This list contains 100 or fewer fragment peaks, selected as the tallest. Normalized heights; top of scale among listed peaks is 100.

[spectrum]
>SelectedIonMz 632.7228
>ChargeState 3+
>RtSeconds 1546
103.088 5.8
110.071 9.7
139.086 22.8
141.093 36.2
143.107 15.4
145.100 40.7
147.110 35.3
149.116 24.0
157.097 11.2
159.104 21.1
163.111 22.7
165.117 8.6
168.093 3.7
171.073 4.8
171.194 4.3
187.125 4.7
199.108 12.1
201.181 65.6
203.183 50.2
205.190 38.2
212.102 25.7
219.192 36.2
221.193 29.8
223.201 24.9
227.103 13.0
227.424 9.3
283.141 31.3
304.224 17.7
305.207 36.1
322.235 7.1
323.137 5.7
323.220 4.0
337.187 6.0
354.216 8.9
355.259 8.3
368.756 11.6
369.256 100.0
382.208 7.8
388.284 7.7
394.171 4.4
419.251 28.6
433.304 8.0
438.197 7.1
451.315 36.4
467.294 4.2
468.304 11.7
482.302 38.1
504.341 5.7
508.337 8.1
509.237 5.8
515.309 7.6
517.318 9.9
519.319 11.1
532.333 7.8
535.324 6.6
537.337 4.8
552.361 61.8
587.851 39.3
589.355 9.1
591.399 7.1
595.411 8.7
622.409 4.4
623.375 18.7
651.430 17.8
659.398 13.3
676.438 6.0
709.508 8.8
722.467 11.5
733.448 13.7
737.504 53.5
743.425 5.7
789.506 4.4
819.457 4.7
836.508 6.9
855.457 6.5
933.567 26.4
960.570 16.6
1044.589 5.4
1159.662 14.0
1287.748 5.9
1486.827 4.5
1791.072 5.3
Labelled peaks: 451.315 y1, 552.361 y2, 651.430 y3, 722.467 y4, 836.508 y5, 933.567 y6, 467.294 y6++, 1159.662 y8, 737.504 b1, 369.256 b1++, 482.302 b3++, 587.851 b5++, 623.375 b6++, 433.304 y1-H2O, 1044.589 y7-H2O, 709.508 a1, 283.141 internal PNA, 382.208 internal PNAV, 438.197 internal PEPN
Likeliest peptide: [+304.2054]-K[+304.2054]PEPNAVTK[+304.2054]
Probability correct: 99%
Not ruled out: none in contention
Mods: an iTRAQ 8-plex tag on the N-terminus, an iTRAQ 8-plex tag on K1 and an iTRAQ 8-plex tag on K9; Theoretical neutral mass: 1895.1608 Da; Intensity explained: 35%; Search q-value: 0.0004; Neutral mass: 1895.147 Da; Order not fixed by the main ion series: P2-E3

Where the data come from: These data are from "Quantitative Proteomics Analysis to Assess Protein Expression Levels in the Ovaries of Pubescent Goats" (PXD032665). Species sampled: Capra hircus. Recorded for this sample: strain: Anhui white goat; material: ovary; itraq mix: prepubertal and pubertal ovaries. The protease used was trypsin. Measured on Q Exactive HF.